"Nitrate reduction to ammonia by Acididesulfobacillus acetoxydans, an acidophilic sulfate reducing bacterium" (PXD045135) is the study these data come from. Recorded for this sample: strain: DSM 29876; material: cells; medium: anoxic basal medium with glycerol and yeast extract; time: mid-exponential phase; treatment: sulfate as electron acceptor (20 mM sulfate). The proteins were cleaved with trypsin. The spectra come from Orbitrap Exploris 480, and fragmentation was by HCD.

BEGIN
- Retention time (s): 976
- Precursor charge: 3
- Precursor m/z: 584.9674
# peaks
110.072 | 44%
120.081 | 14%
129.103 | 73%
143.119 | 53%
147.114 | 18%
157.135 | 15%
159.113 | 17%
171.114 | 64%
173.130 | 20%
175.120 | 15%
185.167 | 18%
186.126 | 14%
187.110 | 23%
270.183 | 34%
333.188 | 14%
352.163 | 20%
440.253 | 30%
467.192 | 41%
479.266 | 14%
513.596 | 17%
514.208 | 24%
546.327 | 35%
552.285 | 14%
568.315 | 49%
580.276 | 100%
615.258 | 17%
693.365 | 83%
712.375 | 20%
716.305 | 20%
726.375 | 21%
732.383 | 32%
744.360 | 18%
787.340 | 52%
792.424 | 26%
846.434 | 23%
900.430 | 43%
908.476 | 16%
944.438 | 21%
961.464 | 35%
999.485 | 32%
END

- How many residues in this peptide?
  16 residues.

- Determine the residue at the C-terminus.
  Lysine [K].

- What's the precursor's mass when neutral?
  Using (m/z − 1.00728) × 3, the mass is 1751.880 Da.

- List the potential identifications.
  DVHDIIVDNGEGKVDK (high)

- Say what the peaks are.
  580.276: b5 | 693.365: b6 | 129.103: y1-H2O | 110.072: Imm-H | 467.192: b4 | 546.327: y5 | 961.464: y9 | 732.383: y7 | 792.424: b7 | 187.110: a2 | 846.434: y8 | 944.438: y9-NH3 | 352.163: b3 | 147.114: y1 | 479.266: int(HDII) | 186.126: int(GK)

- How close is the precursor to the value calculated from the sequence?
  The error is +6.5 ppm, given a calculated m/z of 584.9636.